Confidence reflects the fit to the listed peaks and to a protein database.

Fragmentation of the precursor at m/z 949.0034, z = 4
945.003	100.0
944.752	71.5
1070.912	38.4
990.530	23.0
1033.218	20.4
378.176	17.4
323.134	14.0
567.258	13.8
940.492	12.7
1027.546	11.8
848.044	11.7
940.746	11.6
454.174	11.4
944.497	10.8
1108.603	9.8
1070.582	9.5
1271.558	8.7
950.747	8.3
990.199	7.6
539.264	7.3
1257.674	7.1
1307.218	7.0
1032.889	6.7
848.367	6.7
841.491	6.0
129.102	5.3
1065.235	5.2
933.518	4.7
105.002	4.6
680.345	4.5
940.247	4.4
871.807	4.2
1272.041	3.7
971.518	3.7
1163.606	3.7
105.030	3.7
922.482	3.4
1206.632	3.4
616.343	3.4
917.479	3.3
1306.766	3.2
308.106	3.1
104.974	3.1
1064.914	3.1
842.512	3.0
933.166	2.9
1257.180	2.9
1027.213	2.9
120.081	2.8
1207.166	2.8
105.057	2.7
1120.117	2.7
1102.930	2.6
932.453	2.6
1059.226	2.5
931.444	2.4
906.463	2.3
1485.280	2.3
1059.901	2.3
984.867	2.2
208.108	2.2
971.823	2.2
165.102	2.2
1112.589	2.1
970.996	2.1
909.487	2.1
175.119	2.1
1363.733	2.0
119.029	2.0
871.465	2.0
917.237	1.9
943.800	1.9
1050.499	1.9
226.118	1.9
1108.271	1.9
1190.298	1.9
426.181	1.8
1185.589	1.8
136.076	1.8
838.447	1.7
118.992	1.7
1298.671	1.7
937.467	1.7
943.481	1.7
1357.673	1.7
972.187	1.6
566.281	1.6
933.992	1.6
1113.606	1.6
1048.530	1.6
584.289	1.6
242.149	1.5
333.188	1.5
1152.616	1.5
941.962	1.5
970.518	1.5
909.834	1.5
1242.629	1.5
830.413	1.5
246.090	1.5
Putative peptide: QPNMILQGDAIVTSSGKLQLNKVDENGTPKPSSLGR
How sure: very likely, 90%
Also possible: none
Modified residues: none; Mass error: +0.1 ppm; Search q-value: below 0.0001
Assignments: 945.003 [precursor-17^4+i] | 944.752 [precursor-17^4] | 990.530 [y29^3+i] | 1033.218 [y30^3+i] | 323.134 [b3-17] | 567.258 [b5-17] | 454.174 [b4-17] | 944.497 [precursor-18^4] | 1070.582 [y31^3] | 990.199 [y29^3] | 1257.674 [y24^2+i] | 1032.889 [y30^3] | 841.491 [y8] | 680.345 [b6-17] | 871.807 [y25^3+i] | 1163.606 [b11-18] | 1206.632 [y23^2] | 616.343 [y6] | 1257.180 [y24^2] | 1059.901 [b30^3] | 208.108 [b2-18] | 175.119 [y1] | 871.465 [y25^3] | 1050.499 [b10-18] | 226.118 [b2] | 1108.271 [y32^3] | 838.447 [y24^3] | 1357.673 [y13] | 566.281 [b5-18] | 1113.606 [y11] | 584.289 [b5] | 970.518 [y18^2] | 1242.629 [y12]

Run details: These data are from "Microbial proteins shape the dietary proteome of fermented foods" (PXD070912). The peptides result from digestion with trypsin. The fragmentation method was HCD, and the measurements were made on Orbitrap Exploris 480.